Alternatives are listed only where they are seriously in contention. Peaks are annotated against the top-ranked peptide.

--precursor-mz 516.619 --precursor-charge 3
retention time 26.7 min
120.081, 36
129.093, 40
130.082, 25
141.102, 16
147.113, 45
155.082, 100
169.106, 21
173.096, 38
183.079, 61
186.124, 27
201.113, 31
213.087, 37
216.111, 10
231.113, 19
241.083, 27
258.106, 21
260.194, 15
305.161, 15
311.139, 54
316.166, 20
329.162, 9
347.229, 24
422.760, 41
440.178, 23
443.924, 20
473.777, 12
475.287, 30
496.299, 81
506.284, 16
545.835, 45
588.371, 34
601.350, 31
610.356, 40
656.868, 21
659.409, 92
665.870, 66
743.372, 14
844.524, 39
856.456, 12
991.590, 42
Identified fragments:
659.409 → y6
496.299 → y8++
665.870 → y11-NH3++
183.079 → b2-H2O
147.113 → y1
545.835 → y9++
991.590 → y8
610.356 → y10++
844.524 → y7
120.081 → imm(F)
588.371 → y5
601.350 → y10-H2O++
475.287 → y4
347.229 → y3
440.178 → b4-H2O
258.106 → internal QE
260.194 → y2
Top hit: EAQEVFK(cam)AIQSLK
Reliability: high
Other possibilities: nothing close
Modifications: carbamidomethylation on K7; Formula: C69H114N18O22; Share of listed intensity explained: 54%; Bond coverage: 10 of 12; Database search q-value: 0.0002; Protein's organism: Homo sapiens; Precursor neutral mass: 1546.835 Da

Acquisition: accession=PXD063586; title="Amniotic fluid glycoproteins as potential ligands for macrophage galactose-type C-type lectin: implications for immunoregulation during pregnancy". The origin of the sample is Homo sapiens. Sample details: material: amniotic fluid. Proteolysis was carried out with trypsin. MS used: Orbitrap Exploris 480.